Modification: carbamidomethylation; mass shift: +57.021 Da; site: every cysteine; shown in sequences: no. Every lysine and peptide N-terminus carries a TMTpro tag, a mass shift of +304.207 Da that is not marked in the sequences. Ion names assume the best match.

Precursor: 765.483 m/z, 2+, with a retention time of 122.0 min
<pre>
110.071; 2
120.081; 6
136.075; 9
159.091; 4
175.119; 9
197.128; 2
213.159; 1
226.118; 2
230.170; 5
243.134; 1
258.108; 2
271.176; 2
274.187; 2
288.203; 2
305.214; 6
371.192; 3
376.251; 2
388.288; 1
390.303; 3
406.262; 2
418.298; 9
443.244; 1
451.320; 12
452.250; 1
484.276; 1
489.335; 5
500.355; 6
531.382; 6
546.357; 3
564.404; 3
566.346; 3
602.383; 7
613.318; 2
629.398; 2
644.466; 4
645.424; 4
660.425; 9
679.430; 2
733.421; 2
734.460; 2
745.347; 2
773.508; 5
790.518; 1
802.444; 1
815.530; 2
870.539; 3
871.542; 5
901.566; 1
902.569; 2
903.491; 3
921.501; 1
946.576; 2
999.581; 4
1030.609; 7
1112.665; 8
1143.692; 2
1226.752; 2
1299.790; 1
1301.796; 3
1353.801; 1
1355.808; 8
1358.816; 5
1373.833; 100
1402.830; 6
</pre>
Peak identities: 175.12 is y_1 +R, 288.20 is y_2 +L, 500.36 is y_4 +LV, 629.40 is y_5 +E, 870.54 is y_7 +LQ, 999.58 is y_8 +E, 1112.67 is y_9 +L, 418.30 is b_1 +L, 531.38 is b_2 +L, 660.43 is b_3 +E, 773.51 is b_4 +L, 901.57 is b_5 +Q, 1030.61 is b_6 +E, 1143.69 is b_7 +L, 271.18 is y_2-NH3, 390.30 is a_1, 371.19 is int. ELQ, 484.28 is int. LELQ, 305.21 is whole tag
Best candidate: LLELQELVLR
Est. probability: 99%
Modifications: only the fixed ones
Calculated monoisotopic mass: 1528.9513 Da
Backbone bonds with an ion: 9 of 9
Source protein: Golgin subfamily A member 2 (Golga2, Q921M4)
Location: 879-888
Observed mass: 1528.951 Da
Order not shown by the fragments: none

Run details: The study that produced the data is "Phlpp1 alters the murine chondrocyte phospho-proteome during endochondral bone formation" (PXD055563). Sample species: Mus musculus. Recorded for this sample: material: chondrocytes; extract: total protein (unenriched); fraction: 03. Proteolytic enzyme: trypsin. The spectra were recorded on Orbitrap Fusion Lumos.